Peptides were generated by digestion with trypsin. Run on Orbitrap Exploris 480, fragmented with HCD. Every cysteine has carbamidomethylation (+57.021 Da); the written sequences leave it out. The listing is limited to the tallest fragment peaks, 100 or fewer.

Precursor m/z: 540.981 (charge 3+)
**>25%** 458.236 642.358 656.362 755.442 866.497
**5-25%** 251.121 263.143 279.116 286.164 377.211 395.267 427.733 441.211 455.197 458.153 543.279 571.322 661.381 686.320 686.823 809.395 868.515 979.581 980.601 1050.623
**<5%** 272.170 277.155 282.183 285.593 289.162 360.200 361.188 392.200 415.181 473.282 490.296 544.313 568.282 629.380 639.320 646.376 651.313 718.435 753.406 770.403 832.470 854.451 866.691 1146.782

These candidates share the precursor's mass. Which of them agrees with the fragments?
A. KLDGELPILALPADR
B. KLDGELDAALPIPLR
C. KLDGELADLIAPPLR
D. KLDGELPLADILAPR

Option A. The matched b and y ions number 13 for A, 2 for B, 2 for C and 8 for D.

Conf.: 0.99
Matched peaks: [(282.183, "int. ALP"), (286.164, "y5^2+"), (361.188, "y3"), (377.211, "b7^2+"), (395.267, "int. PILA"), (415.181, "int. LDGE"), (441.211, "y4-NH3"), (458.236, "y4"), (490.296, "b9^2+"), (543.279, "b5"), (571.322, "y5"), (642.358, "y6"), (656.362, "b6"), (755.442, "y7"), (866.497, "b8"), (979.581, "b9"), (1050.623, "b10")]